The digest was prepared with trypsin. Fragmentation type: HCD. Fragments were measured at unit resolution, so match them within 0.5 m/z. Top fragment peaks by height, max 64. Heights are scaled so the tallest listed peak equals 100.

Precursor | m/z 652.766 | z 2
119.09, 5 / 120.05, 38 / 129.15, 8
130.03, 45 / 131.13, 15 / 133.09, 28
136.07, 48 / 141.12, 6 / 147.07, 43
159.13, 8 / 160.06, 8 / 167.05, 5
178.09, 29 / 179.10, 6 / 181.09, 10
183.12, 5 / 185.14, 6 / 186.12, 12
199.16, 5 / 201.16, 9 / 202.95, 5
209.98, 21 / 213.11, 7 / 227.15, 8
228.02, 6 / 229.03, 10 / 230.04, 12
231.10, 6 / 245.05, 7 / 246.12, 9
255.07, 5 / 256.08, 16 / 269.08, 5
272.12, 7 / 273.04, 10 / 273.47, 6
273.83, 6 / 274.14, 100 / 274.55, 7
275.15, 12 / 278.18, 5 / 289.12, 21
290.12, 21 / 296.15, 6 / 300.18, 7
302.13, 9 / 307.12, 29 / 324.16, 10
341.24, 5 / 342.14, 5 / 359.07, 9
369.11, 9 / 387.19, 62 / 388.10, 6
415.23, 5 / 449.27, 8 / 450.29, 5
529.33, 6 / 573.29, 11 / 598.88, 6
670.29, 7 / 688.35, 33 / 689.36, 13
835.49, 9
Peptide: [Carbamidomethyl]-TDIWDFYC[Carbamidomethyl]Q (more likely than not, 75%)
Neutral mass: 1303.517 Da
Peak assignments: immonium F (120.05); y1-H2O (129.15); y1-NH3 (130.03); immonium Y (136.07); y1 (147.07); a2 (246.12); b2-H2O (256.08); b2 (274.14); y2-H2O (289.12); y2-NH3 (290.12); y2 (307.12); a3 (359.07); b3-H2O (369.11); b3 (387.19); b3 isotope (388.10); b4 (573.29); b5-H2O (670.29); b5 (688.35); b5 isotope (689.36); b6 (835.49)